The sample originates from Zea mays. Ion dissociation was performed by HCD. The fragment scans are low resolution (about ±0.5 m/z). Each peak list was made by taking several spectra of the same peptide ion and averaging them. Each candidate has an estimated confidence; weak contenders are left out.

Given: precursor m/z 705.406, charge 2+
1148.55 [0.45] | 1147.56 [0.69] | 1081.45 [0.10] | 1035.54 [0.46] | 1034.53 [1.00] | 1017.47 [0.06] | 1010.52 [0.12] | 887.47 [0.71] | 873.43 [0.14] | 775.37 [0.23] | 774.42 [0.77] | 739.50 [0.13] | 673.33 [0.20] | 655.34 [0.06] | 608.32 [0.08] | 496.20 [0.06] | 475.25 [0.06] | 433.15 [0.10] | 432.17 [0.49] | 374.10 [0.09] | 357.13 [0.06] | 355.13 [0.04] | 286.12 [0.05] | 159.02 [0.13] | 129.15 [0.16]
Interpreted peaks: y4 at 432.17 | y6 at 673.33 | y7 at 774.42 | y8 at 887.47 | y9 at 1034.53 | y10 at 1147.56 | y1-H2O at 129.15 | y3-H2O at 357.13 | y6-H2O at 655.34 | a5 at 608.32 | y4 isotope at 433.15 | y7 isotope at 775.37
ID: VYLFLTQLGIDK, near certain, 99%
Mods: none
Calculated monoisotopic mass: 1408.7966 Da
Matched intensity: 71%
Bond coverage: 6 of 11
Residues the ladder does not order: V1-Y2, Q7-L8, G9-K12